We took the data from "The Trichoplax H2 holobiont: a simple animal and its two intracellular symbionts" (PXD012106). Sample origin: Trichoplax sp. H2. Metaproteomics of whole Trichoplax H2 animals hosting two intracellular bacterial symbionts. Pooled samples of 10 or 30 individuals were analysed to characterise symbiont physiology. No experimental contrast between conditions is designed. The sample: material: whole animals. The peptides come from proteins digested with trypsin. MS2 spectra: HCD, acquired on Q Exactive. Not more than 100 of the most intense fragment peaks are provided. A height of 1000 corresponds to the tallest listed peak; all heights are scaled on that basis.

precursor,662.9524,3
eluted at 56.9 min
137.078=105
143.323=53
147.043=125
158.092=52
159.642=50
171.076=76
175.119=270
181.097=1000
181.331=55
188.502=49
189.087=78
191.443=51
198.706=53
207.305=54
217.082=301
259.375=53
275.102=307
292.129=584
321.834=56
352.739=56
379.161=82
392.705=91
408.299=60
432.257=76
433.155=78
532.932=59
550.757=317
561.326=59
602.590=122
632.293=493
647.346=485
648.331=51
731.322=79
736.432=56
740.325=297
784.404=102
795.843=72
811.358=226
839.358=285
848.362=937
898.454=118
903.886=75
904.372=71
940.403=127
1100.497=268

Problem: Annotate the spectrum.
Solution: y1-NH3 at 158.092; y1 at 175.119; internal SE-CO at 189.087; internal SE at 217.082; b2-NH3 at 275.102; b2 at 292.129; b3 at 379.161; y7++ at 392.705; y4 at 432.257; internal SETD at 433.155; y10++ at 550.757; y11++ at 632.293; y6 at 647.346; y13-H2O++ at 731.322; y13++ at 740.325; y7 at 784.404; y14-H2O++ at 795.843; y15-H2O++ at 839.358; y15++ at 848.362; y8 at 898.454; y16-NH3++ at 903.886; y10 at 1100.497

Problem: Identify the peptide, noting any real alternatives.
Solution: YQSETDYSDNHSQSGIR - 99%